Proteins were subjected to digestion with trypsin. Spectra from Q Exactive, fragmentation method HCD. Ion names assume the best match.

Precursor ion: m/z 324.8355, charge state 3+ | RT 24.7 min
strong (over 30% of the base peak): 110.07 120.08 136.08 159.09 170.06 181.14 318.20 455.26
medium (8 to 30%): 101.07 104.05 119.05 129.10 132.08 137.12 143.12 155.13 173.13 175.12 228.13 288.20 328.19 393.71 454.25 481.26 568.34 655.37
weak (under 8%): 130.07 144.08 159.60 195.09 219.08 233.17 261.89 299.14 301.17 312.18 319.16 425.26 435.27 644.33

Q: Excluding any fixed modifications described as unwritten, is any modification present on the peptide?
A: Yes, it carries a heavy SILAC label on R7.

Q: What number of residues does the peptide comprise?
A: 7 residues in total.

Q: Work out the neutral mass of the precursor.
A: 971.485 Da; that is (m/z − 1.00728) times 3.

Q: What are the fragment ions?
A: 181.14 = y1 +R[+6.0201]; 318.20 = y2 +H; 159.60 = y2^2; 455.26 = y3 +H; 228.13 = y3^2; 568.34 = y4 +L; 655.37 = y5 +S; 328.19 = y5^2; 393.71 = y6^2 +M; 301.17 = y2-NH3; 319.16 = precursor-NH3^3; 219.08 = internal MS; 104.05 = immonium M; 110.07 = immonium H; 159.09 = immonium W

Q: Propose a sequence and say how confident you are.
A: WMSLHHR[+6.0201] (firm)

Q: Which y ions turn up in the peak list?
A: y1, y2, y3, y4, y5 and y6.